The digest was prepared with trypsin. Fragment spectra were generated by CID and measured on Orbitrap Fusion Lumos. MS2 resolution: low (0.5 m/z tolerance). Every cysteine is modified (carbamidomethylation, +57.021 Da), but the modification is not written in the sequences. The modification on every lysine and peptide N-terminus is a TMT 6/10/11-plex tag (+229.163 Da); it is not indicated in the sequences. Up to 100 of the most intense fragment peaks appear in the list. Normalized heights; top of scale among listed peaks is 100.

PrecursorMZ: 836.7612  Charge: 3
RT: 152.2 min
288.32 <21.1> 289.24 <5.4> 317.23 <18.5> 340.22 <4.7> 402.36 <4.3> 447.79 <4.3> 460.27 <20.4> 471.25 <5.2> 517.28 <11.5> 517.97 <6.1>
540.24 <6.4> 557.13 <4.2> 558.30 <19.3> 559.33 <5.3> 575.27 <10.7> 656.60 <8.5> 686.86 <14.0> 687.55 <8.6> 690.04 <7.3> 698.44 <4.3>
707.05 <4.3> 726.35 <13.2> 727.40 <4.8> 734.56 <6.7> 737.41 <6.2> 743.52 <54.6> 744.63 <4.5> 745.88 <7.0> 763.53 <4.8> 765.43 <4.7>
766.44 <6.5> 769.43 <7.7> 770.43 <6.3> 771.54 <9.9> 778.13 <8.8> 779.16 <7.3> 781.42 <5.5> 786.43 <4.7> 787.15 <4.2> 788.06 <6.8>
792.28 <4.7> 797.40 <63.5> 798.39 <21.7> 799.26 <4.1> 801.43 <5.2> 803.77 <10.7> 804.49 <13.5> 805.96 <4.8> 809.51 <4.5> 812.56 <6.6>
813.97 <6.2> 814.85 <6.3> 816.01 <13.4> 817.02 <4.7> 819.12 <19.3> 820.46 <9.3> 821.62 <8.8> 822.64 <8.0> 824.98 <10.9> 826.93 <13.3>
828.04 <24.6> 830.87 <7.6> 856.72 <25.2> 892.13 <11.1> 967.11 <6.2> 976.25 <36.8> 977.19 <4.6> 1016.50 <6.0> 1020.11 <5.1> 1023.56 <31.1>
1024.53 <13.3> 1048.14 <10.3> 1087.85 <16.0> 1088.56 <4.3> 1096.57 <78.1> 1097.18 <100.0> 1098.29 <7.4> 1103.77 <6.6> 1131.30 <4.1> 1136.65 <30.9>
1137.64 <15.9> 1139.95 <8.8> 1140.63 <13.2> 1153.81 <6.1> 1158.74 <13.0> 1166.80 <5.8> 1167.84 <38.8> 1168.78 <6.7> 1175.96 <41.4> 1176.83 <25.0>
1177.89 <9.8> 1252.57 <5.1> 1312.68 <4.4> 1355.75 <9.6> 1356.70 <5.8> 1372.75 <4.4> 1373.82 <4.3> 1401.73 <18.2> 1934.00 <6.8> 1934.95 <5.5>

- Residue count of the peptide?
  Number of residues: 21.

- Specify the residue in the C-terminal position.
  R = arginine.

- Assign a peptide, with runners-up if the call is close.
  SPGSPAAPELPIETELDDRER - 0.99

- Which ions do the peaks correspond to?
  1096.57 [y20²⁺]; 797.40 [b7]; 743.52 [y12²⁺]; 1167.84 [b20²⁺]; 976.25 [y17²⁺]; 1023.56 [b9]; 1136.65 [b10]; 856.72 [y14²⁺]; 798.39 [b7 13C]; 288.32 [y4²⁺]; 460.27 [y3]; 558.30 [b4]; 317.23 [b1]; 1137.64 [b10 13C]; 686.86 [y11²⁺]; 1024.53 [b9 13C]; 726.35 [b6]; 1158.74 [b20-H2O²⁺]; 517.28 [y8²⁺]; 892.13 [y15²⁺]; 575.27 [y4]; 1048.14 [y19²⁺]; 769.43 [a7]; 1934.00 [b17]; 540.24 [b4-H2O]; 1934.95 [b17 13C]; 559.33 [b4 13C]; 471.25 [b3]; 727.40 [b6 13C]; 786.43 [y6-NH3]; 1372.75 [y11]; 402.36 [y6²⁺]; 698.44 [a6]; 1373.82 [y11 13C]